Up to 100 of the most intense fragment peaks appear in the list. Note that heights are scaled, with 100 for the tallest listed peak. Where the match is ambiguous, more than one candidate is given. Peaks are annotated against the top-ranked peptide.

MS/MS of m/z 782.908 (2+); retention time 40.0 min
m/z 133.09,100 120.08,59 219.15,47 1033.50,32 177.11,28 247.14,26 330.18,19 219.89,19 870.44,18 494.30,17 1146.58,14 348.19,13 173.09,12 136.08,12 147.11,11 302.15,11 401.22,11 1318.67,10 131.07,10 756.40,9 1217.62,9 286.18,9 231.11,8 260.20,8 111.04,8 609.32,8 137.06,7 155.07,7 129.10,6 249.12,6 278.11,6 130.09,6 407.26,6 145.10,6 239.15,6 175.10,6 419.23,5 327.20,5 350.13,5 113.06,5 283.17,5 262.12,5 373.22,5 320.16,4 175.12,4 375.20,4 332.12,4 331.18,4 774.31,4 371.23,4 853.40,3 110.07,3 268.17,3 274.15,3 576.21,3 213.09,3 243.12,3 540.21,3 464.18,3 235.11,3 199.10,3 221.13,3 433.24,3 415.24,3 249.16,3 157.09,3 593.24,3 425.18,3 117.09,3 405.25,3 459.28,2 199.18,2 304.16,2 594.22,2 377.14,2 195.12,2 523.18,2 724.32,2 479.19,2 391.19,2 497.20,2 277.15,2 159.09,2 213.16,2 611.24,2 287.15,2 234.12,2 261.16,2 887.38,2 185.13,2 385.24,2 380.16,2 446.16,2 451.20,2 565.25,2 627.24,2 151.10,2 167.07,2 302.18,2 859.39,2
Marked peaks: y1+ +K = 147.11, y2+ +I = 260.20, y3+ +F = 407.26, y4+ +S = 494.30, y5+ +D = 609.32, y7+ +NF = 870.44, y8+ +Y = 1033.50, y9+ +L = 1146.58, y10+ +A = 1217.62, y11+ +T = 1318.67, b2+ +VF = 247.14, b3+ +T = 348.19, b4+ +A = 419.23, y1-H2O+ = 129.10, y1-NH3+ = 130.09, y7-NH3+ = 853.40, b3-H2O+ = 330.18, b4-H2O+ = 401.22, a2+ = 219.15, TA-CO internal = 145.10, TA internal = 173.09, AL internal = 185.13, FT-H2O internal = 231.11, NF-CO internal = 234.12, SF internal = 235.11, FT internal = 249.12, LY-CO internal = 249.16, FI internal = 261.16, NF internal = 262.12, TAL-H2O internal = 268.17, LY internal = 277.15, YN internal = 278.11, TAL internal = 286.18, FTA-H2O internal = 302.15, FTA internal = 320.16, FDS-H2O internal = 332.12, FDS internal = 350.13, NFD internal = 377.14, LYN internal = 391.19, YNF internal = 425.18, FTAL internal = 433.24, NFDS internal = 464.18, FDSF internal = 497.20, YNFD internal = 540.21, F immonium = 120.08, Y immonium = 136.08
Potential peptides:
#1 VFTALYNFDSFIK | 0.99
Mods: none
Monoisotopic mass: 1563.7973 Da
Cleavages seen: 10 of 12
From protein: High molecular weight rhoptry protein 3 (RhopH3, Q8I395)
Taxon: Plasmodium falciparum
Measured neutral mass: 1563.801 Da
Residues whose order the peaks leave open: V1-F2, N7-F8

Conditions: Sample source (organism): Plasmodium falciparum 3D7. Protease: trypsin. Instrument = Q Exactive HF; fragmentation = HCD.